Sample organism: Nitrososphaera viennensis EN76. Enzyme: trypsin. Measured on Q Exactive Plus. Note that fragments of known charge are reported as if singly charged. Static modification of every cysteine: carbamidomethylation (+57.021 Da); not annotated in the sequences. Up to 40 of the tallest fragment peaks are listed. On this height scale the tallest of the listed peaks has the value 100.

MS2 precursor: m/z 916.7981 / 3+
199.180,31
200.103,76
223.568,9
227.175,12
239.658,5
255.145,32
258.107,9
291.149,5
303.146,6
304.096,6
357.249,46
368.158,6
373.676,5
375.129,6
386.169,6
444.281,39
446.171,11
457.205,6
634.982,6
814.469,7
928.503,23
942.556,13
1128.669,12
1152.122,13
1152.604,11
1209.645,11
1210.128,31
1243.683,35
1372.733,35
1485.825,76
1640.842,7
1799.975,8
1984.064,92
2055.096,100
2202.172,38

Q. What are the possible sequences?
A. AAGMDTFAGAGAEILEDSVKEQISPLK
ID confidence: 99%
Lower-ranked matches: none close

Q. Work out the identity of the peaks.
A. 2055.096 (y(20)); 1984.064 (y(19)); 1485.825 (y(13)); 200.103 (b(3)); 357.249 (y(3)); 444.281 (y(4)); 2202.172 (y(21)); 1243.683 (y(11)); 1372.733 (y(12)); 199.180 (int. IL-CO); 928.503 (y(17)²⁺); 1152.122 (y(22)²⁺); 942.556 (y(8)); 227.175 (int. IL); 1128.669 (y(10)); 446.171 (b(5)); 258.107 (int. EQ); 814.469 (y(7)); 304.096 (int. GMD)

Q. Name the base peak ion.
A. m/z 2055.096, ion y(20), the last 20 residues (AGAGAEILEDSVKEQISPLK), charge 1+.

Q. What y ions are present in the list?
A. y3, y4, y7, y8, y10, y11, y12, y13, y17, y19, y20, y21 and y22.

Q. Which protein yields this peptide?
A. Cyclic dehypoxanthine futalosine synthase (cofH3, A0A060HRN3), residues 177 to 203.

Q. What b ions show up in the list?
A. b3 and b5.